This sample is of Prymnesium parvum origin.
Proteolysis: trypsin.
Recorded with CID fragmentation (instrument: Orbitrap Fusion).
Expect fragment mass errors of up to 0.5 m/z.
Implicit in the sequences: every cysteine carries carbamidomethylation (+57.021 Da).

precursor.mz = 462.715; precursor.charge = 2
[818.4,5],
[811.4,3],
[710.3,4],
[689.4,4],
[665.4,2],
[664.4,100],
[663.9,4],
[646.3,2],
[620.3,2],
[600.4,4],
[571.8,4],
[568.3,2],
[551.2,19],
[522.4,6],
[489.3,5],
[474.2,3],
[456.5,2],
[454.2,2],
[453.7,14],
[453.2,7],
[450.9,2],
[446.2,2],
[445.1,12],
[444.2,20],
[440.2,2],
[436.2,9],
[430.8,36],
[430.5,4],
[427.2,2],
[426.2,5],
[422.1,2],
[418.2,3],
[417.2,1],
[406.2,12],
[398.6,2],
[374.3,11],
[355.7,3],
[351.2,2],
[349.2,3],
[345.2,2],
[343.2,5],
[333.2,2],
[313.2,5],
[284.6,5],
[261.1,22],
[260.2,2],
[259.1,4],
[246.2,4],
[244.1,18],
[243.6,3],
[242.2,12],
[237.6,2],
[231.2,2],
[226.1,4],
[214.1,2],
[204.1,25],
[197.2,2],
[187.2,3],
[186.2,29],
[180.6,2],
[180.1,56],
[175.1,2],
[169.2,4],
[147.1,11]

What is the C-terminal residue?
It is arginine (R).

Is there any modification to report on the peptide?
Yes, report oxidation on M2 and oxidation on M6.

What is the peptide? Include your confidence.
LM[Oxidation]LDNM[Oxidation]R (confidence 0.99)

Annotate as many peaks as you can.
175.1 = y_1, 436.2 = y_3, 551.2 = y_4, 664.4 = y_5, 811.4 = y_6, 406.2 = y_6^2+, 261.1 = b_2, 374.3 = b_3, 489.3 = b_4, 418.2 = y_3-H2O, 244.1 = b_2-NH3, 453.7 = precursor-H2O^2+, 665.4 = y_5 13C

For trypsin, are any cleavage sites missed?
No missed sites.